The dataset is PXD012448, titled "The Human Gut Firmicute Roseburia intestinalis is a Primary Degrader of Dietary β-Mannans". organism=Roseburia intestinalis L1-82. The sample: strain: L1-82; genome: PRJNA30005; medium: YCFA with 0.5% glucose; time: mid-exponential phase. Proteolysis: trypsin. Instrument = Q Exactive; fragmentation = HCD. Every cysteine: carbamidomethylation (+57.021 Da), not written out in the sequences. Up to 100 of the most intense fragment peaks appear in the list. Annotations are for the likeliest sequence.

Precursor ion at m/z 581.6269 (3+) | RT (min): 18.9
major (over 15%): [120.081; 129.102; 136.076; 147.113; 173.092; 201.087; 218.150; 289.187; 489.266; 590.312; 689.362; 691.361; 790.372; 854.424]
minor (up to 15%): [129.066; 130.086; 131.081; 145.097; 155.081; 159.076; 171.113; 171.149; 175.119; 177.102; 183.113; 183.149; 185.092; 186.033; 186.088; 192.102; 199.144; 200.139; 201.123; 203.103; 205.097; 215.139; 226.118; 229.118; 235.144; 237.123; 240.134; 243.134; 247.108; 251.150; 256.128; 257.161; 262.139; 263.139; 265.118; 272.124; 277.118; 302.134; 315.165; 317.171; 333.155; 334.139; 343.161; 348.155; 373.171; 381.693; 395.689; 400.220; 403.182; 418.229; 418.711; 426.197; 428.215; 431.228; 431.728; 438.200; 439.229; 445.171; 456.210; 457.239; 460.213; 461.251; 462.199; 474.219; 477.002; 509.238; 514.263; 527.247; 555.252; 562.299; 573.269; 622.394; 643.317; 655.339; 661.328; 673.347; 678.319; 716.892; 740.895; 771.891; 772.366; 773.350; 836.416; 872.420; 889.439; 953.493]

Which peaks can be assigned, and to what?
147.11 -> y1; 218.15 -> y2; 289.19 -> y3; 145.10 -> y3 2+; 418.23 -> y4; 489.27 -> y5; 590.31 -> y6; 691.36 -> y7; 854.42 -> y8; 953.49 -> y9; 771.89 -> y14 2+; 836.42 -> y15 2+; 201.09 -> b2; 457.24 -> b4; 514.26 -> b5; 661.33 -> b6; 790.37 -> b7; 395.69 -> b7 2+; 889.44 -> b8; 129.10 -> y1-H2O; 130.09 -> y1-NH3; 200.14 -> y2-H2O; 201.12 -> y2-NH3; 400.22 -> y4-H2O; 673.35 -> y7-H2O; 418.71 -> y8-H2O 2+; 439.23 -> b4-H2O; 643.32 -> b6-H2O; 772.37 -> b7-H2O; 773.35 -> b7-NH3; 872.42 -> b8-NH3; 173.09 -> a2; 177.10 -> internal GF-CO; 185.09 -> internal TT-H2O; 186.09 -> internal QG; 203.10 -> internal TT; 205.10 -> internal GF; 229.12 -> internal EV; 235.14 -> internal VY-CO; 237.12 -> internal YT-CO; 247.11 -> internal YT-H2O; 257.16 -> internal KQ; 263.14 -> internal VY; 265.12 -> internal YT; 272.12 -> internal AEA; 277.12 -> internal FE; 302.13 -> internal TAE; 333.16 -> internal QGF; 334.14 -> internal GFE; 343.16 -> internal AEAA; 373.17 -> internal TAEA; 403.18 -> internal TTAE; 461.25 -> internal KQGF; 462.20 -> internal QGFE; 120.08 -> imm(F); 136.08 -> imm(Y)

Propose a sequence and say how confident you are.
* AEKQGFEVYTTAEAAK | 99%

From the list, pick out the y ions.
y1, y2, y3, y4, y5, y6, y7, y8, y9, y14 and y15.